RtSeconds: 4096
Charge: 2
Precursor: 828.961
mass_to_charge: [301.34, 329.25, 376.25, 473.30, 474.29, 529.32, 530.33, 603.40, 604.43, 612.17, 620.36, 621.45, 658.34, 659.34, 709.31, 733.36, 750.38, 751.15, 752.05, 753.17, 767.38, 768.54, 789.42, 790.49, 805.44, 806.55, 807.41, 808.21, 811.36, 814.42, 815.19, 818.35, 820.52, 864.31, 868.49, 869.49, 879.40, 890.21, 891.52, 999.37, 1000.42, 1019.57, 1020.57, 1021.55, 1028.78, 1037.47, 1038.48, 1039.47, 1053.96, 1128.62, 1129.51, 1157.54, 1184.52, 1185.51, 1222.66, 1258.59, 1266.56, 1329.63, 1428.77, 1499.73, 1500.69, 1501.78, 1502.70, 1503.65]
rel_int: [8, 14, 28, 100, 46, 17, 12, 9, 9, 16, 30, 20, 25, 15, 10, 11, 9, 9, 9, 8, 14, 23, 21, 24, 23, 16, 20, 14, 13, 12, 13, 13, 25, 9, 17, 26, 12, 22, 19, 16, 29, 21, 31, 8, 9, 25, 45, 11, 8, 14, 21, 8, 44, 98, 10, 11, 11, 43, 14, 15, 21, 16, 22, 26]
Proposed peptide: [+229.1629]-VAEEMTFFPK[+229.1629] (confident)
Modifications: a TMT 6/10/11-plex tag on the N-terminus and a TMT 6/10/11-plex tag on K10; Calculated monoisotopic mass: 1655.8999 Da; Cleavages seen: 8 of 9; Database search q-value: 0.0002; Species: Mus musculus; Observed mass: 1655.907 Da; Order not fixed by the main ion series: A2-E3
Identified fragments:
mz,ion
301.34,a1
329.25,b1
376.25,y1
473.30,y2
529.32,b3
620.36,y3
658.34,b4
750.38,y4-NH3
767.38,y4
789.42,b5
868.49,y5
1019.57,b7-H2O
1037.47,b7
1128.62,y7
1184.52,b8

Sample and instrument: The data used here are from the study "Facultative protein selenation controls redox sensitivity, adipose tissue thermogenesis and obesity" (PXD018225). Source species: Mus musculus. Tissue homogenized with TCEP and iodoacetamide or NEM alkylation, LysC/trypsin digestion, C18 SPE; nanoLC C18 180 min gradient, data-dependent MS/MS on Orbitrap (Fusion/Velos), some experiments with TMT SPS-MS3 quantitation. The protease used was trypsin. For these measurements the instrument was LTQ Orbitrap Velos and fragmentation was done by CID. Low-resolution MS/MS; allow 0.5 m/z on fragment masses.